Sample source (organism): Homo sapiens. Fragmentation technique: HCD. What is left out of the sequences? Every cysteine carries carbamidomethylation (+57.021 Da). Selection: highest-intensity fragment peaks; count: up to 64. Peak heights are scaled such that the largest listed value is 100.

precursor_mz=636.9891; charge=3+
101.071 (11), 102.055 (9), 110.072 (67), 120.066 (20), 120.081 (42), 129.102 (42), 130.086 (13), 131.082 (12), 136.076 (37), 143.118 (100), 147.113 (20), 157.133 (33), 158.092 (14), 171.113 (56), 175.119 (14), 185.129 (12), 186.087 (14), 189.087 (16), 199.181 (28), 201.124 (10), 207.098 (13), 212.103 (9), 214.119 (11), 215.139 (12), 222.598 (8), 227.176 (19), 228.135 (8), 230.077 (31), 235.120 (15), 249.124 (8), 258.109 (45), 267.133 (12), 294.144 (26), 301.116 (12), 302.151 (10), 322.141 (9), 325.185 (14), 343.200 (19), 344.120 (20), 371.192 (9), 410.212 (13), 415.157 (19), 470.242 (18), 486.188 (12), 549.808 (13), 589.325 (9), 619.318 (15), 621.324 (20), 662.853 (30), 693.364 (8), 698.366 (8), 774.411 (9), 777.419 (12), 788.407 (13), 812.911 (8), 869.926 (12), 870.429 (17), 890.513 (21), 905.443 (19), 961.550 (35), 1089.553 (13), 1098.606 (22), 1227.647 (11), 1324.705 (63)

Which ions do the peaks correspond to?
  102.06 y1-H2O
  110.07 H immonium
  120.07 y1
  120.08 F immonium
  143.12 a2
  157.13 internal AL-CO
  158.09 internal AN-CO
  171.11 b2
  185.13 internal AL
  186.09 internal AN
  189.09 y2-H2O
  201.12 internal LS
  207.10 y2
  230.08 internal ND
  301.12 internal AND
  302.15 internal PGF
  344.12 internal NDN
  415.16 internal ANDN
  549.81 y10++
  621.32 y6
  662.85 y12++
  698.37 y13++
  777.42 y7
  812.91 y15++
  869.93 y16++
  870.43 y16++ 13C
  890.51 y8
  905.44 y17++
  961.55 y9
  1098.61 y10
  1227.65 y11
  1324.71 y12

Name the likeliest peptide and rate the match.
VANDNAPEHALRPGFLST (prob. 0.99)

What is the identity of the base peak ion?
What appears at m/z 143.118 is a2, namely the first 2 residues (VA), charge 1+, minus CO.

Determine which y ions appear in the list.
y1, y2, y6, y7, y8, y9, y10, y11, y12, y13, y15, y16 and y17.

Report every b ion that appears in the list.
b2.

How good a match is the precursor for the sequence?
From the calculated m/z, 636.9903, an error of -1.8 ppm follows.